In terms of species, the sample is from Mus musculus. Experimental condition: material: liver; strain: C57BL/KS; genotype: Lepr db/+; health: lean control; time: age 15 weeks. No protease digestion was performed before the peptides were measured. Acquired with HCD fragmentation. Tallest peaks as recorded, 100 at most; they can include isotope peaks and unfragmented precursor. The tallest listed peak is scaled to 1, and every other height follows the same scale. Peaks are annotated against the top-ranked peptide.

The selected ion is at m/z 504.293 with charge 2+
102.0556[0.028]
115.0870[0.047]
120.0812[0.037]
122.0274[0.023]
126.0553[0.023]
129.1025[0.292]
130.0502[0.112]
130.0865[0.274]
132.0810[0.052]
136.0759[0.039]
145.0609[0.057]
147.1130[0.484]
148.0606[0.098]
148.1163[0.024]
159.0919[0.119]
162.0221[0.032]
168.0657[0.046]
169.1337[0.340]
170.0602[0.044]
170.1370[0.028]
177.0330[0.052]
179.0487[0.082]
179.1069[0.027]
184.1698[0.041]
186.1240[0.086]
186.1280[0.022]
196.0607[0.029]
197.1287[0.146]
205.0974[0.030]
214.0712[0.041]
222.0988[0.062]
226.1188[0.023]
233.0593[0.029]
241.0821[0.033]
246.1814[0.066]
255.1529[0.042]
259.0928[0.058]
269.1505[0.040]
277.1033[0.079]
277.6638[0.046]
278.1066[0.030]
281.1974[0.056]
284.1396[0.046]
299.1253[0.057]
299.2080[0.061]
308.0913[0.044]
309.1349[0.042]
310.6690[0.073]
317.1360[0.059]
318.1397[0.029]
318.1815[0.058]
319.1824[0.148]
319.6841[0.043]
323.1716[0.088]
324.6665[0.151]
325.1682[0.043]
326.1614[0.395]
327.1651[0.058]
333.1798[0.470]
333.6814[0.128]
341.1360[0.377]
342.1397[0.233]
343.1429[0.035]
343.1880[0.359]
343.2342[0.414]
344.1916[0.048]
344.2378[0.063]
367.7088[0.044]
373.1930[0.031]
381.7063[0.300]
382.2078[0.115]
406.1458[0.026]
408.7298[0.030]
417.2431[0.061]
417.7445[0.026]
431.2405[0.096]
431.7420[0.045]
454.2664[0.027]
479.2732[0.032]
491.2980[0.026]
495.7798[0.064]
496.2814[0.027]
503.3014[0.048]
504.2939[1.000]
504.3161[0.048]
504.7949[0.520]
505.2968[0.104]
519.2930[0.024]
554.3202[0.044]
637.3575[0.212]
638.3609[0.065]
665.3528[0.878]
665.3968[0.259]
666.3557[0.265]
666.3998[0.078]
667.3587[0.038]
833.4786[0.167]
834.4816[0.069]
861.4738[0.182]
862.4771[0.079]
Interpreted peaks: 147.1130 y1 +K, 246.1814 y2 +V, 343.2342 y3 +P, 665.3968 y6 +PPQ, 343.1880 b2 +WR, 269.1505 b4(2+) +PP, 665.3528 b5 +Q, 333.1798 b5(2+), 381.7063 b6(2+) +P, 861.4738 b7 +V, 431.2405 b7(2+), 129.1025 y1-H2O, 130.0865 y1-NH3, 454.2664 y4-NH3, 326.1614 b2-NH3, 324.6665 b5-NH3(2+), 373.1930 b6-NH3(2+), 637.3575 a5, 833.4786 a7, 495.7798 prec-NH3(2+), 504.2939 prec(2+), 169.1337 PV-CO internal, 197.1287 PV internal, 226.1188 PQ internal, 323.1716 PPQ internal, 479.2732 RPPQ internal, 519.2930 PPQPV internal, 159.0919 imm. W, 148.1163 y1 13C, 170.1370 PV-CO internal 13C, 325.1682 b5-NH3(2+) 13C, 327.1651 b2-NH3 13C, 333.6814 b5(2+) 13C, 344.1916 b2 13C, 344.2378 y3 13C, 382.2078 b6(2+) 13C, 431.7420 b7(2+) 13C, 496.2814 prec-NH3(2+) 13C, 504.7949 prec(2+) 13C, 505.2968 prec(2+) 13C2, 638.3609 a5 13C, 666.3557 b5 13C, 666.3998 y6 13C, 667.3587 b5 13C2, 834.4816 a7 13C, 862.4771 b7 13C
Possible sequences:
  WRPPQPVK	99%
Modified residues: none; Explained intensity: 74%; Bonds covered: 5 of 7; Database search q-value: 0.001; From protein: Carbonic anhydrase 3 (Ca3, P16015); Organism: Mus musculus; Measured neutral mass: 1006.571 Da; Order taken from the database: W1-R2